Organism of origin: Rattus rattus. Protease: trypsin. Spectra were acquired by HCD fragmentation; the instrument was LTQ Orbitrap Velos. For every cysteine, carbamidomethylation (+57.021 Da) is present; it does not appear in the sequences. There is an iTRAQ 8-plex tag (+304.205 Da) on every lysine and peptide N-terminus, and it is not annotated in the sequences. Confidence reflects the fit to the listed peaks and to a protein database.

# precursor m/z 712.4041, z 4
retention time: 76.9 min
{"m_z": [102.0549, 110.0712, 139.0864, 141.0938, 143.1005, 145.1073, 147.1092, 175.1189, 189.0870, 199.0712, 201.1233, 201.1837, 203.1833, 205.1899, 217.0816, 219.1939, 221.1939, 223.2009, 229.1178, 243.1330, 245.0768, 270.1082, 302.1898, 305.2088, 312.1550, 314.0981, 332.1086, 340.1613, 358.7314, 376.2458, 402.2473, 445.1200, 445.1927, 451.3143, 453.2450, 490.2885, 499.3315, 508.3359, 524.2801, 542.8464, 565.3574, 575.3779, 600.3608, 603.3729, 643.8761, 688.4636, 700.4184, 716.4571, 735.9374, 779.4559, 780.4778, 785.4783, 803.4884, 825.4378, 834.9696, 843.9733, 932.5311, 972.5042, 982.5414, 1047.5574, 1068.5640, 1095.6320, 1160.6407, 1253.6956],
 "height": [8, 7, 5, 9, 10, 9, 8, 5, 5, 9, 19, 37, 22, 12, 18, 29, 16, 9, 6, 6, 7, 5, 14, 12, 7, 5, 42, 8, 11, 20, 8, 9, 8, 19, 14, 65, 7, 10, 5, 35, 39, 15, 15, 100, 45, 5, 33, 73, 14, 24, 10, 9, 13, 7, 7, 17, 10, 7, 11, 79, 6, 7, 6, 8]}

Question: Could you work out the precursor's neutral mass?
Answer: By the relation M = (m/z − 1.00728) × 4, M is 2845.587 Da.

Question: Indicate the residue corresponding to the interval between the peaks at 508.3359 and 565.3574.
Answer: The observed gap, 57.0215, agrees with the residue mass of glycine (G), 57.0215.

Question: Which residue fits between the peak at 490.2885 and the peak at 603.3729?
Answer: The difference is 113.0844, which corresponds to leucine or isoleucine (L/I), residue mass 113.0841.

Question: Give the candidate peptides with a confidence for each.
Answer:
1. ANLISEDIESAISDSKGGK	0.99

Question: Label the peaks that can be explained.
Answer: immonium E (102.0549) | int. SE-CO (189.0870) | int. SE-H2O (199.0712) | int. IS (201.1233) | int. SE (217.0816) | int. DI (229.1178) | int. IE (243.1330) | int. ED (245.0768) | cleaved tag (305.2088) | int. SED-H2O (314.0981) | int. SED (332.1086) | b1+ (376.2458) | int. ISED (445.1927) | y1+ (451.3143) | b2+ (490.2885) | y4++ (499.3315) | y2+ (508.3359) | y5++ (542.8464) | y3+ (565.3574) | a3+ (575.3779) | y6++ (600.3608) | b3+ (603.3729) | y7++ (643.8761) | a4+ (688.4636) | y8++ (700.4184) | b4+ (716.4571) | y9++ (735.9374) | y10++ (779.4559) | b5-H2O+ (785.4783) | b5+ (803.4884) | y11-H2O++ (834.9696) | y11++ (843.9733) | b6+ (932.5311) | b7+ (1047.5574) | b8+ (1160.6407)

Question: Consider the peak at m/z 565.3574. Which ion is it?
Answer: The ion y3+ accounts for m/z 565.3574: the last 3 residues (GGK), charge 1+.

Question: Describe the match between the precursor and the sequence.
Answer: Calculated m/z 712.4023 implies an error of +2.5 ppm.